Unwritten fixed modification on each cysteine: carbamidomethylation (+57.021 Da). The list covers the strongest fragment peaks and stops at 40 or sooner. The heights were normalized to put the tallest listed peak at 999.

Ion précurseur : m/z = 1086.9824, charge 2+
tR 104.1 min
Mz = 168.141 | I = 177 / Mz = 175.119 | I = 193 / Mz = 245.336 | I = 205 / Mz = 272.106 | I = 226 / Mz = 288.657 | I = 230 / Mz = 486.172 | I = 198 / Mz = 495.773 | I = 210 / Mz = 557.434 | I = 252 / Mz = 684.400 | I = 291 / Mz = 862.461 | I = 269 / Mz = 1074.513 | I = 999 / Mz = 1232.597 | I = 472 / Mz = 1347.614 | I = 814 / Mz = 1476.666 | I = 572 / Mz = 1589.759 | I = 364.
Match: ASMMYLEN[Deamidated]GTPDTAAMALER (confidence 90%)
Precursor error: -1.6 ppm | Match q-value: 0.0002 | Order taken from the database: A1-Y5, G9-T10, P11-D12, T13-E19
Assignments:
mz,ion
175.119,y1
862.461,y8
1074.513,y10
1232.597,y12
1347.614,y13
1476.666,y14
1589.759,y15
272.106,b3-H2O

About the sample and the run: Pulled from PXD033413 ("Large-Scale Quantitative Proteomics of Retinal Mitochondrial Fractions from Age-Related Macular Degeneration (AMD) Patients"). Taxonomy: Homo sapiens. Recorded for this sample: material: retinal pigment epithelium, organelle-enriched fraction; clinical group: early AMD (Minnesota Grading System stage 2). The protein sample was treated with trypsin for digestion. Run on Orbitrap Fusion Lumos.